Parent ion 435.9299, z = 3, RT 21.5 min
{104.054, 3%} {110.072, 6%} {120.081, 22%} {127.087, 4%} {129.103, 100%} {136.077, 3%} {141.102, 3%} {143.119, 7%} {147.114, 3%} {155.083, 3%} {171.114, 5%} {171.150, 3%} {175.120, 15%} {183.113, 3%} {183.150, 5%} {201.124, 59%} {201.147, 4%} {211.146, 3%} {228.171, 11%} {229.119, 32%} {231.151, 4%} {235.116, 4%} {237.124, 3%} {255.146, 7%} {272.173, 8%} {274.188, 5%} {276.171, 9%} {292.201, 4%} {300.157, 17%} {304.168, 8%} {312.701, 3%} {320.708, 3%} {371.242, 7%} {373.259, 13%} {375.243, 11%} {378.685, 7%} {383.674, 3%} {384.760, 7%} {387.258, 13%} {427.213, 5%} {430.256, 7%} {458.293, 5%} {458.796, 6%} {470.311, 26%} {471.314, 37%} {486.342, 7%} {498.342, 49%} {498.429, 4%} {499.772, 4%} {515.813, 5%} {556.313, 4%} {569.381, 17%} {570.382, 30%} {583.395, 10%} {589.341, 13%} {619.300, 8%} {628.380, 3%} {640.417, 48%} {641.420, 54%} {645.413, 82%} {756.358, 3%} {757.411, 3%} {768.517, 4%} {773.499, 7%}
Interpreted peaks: 175.120 = y1+, 274.188 = y2+, 373.259 = y3+, 486.342 = y4+, 583.395 = y5+, 292.201 = y5++, 640.417 = y6+, 320.708 = y6++, 768.517 = y7+, 384.760 = y7++, 458.293 = y8++, 515.813 = y9++, 589.341 = y10++, 276.171 = b2+, 430.256 = p-NH3+++, 120.081 = Imm-F
Candidates, best first: {"KFDFKGPIVVR": 0.99}
Modifications: none
Chemical formula: C63H100N16O14
Precursor error: +5.6 ppm
Matched intensity: 21%
Protein's organism: Acididesulfobacillus acetoxydans
Precursor neutral mass: 1304.768 Da
Order not fixed by the main ion series: none
Probably mixed in: DLAVVVPR, 2+, precursor 434.77. Ions: 229.119 = b2+, 272.173 = y2+, 300.157 = b3+, 371.242 = y3+, 470.311 = y4+, 569.381 = y5+

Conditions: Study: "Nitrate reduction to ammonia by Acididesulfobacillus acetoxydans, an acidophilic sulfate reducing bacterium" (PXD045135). Taxonomy: Acididesulfobacillus acetoxydans. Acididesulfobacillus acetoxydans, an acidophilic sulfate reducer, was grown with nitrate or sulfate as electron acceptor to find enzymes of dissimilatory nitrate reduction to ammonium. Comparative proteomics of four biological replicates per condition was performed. Recorded for this sample: strain: DSM 29876; material: cells; medium: anoxic basal medium with glycerol and yeast extract; time: mid-exponential phase; treatment: nitrate as electron acceptor (20 mM nitrate). Digestion enzyme: trypsin. The measurements used Orbitrap Exploris 480 as the mass spectrometer and HCD for fragmentation.